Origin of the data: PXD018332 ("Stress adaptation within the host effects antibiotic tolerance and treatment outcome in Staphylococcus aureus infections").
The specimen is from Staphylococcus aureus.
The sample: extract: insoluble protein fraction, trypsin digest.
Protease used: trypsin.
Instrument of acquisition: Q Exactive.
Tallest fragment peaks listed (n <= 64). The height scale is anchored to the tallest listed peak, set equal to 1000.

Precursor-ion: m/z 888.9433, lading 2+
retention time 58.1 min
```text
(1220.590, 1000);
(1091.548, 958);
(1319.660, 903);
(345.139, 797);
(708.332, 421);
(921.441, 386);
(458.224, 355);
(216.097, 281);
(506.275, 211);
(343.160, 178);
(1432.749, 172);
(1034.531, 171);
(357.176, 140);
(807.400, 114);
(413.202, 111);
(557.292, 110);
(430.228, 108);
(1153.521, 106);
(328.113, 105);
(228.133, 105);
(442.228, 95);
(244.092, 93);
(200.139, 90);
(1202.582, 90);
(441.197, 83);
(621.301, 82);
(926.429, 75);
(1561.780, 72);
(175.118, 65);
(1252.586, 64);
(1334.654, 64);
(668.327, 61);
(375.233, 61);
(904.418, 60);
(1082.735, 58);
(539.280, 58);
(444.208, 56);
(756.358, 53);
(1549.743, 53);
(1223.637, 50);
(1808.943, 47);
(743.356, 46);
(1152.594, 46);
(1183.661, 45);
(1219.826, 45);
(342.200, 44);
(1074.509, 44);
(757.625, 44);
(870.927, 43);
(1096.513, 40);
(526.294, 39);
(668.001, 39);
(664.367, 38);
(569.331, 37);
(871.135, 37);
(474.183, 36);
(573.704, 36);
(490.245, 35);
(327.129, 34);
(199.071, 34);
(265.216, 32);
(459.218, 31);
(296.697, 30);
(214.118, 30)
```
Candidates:
* TNEIVEGLNVSDMTVR	0.99
Modified residues: none | Chemical formula: C73H125N21O28S | Calculated monoisotopic mass: 1775.8724 Da | Precursor mass error: -0.2 ppm | Share of listed intensity explained: 81% | Bonds covered: 13 of 15 | Source protein: Lactose phosphotransferase system repressor (lacR, P67743) | Taxon: Staphylococcus aureus | Precursor neutral mass: 1775.872 Da | Residues the ladder does not order: T1-N2, T14-V15
Marked peaks: 175.118 -> y1+, 199.071 -> b2-NH3+, 200.139 -> int. LN-CO, 214.118 -> int. NV, 216.097 -> b2+, 228.133 -> int. LN, 244.092 -> int. NE, 327.129 -> b3-H2O+, 328.113 -> b3-NH3+, 342.200 -> int. EIV, 345.139 -> b3+, 357.176 -> int. NEI, 375.233 -> y3+, 430.228 -> a4+, 441.197 -> b4-NH3+, 458.224 -> b4+, 506.275 -> y4+, 539.280 -> b5-H2O+, 557.292 -> b5+, 621.301 -> y5+, 668.327 -> b6-H2O+, 708.332 -> y6+, 743.356 -> b7+, 807.400 -> y7+, 904.418 -> y8-NH3+, 921.441 -> y8+, 1034.531 -> y9+, 1091.548 -> y10+, 1202.582 -> y11-H2O+, 1220.590 -> y11+, 1319.660 -> y12+, 1432.749 -> y13+, 1561.780 -> y14+